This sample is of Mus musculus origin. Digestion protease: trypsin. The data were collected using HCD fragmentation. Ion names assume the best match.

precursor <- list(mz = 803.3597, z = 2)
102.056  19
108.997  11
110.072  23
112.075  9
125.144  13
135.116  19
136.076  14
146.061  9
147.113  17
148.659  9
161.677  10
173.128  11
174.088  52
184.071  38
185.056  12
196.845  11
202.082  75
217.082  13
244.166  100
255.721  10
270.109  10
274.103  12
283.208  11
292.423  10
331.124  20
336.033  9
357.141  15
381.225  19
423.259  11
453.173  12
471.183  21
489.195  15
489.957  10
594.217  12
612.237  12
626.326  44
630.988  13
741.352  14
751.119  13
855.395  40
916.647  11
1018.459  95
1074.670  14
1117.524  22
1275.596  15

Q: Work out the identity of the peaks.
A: 147.11 = y1 +K | 244.17 = y2 +P | 381.23 = y3 +H | 626.33 = y6 +GTS | 741.35 = y7 +D | 855.40 = y8 +N | 1018.46 = y9 +Y | 1117.52 = y10 +V | 1275.60 = y12 +GT | 202.08 = b2 +NS | 331.12 = b3 +E | 489.20 = b5 +GT | 184.07 = b2-H2O | 185.06 = b2-NH3 | 471.18 = b5-H2O | 174.09 = a2 | 217.08 = int SE | 274.10 = int SEG | 102.06 = imm(E) | 110.07 = imm(H) | 136.08 = imm(Y)

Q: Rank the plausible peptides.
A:
1) NSEGTVYNDGTSHPK, 99%

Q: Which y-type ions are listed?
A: y1, y2, y3, y6, y7, y8, y9, y10 and y12.

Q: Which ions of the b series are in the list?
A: b2, b3 and b5.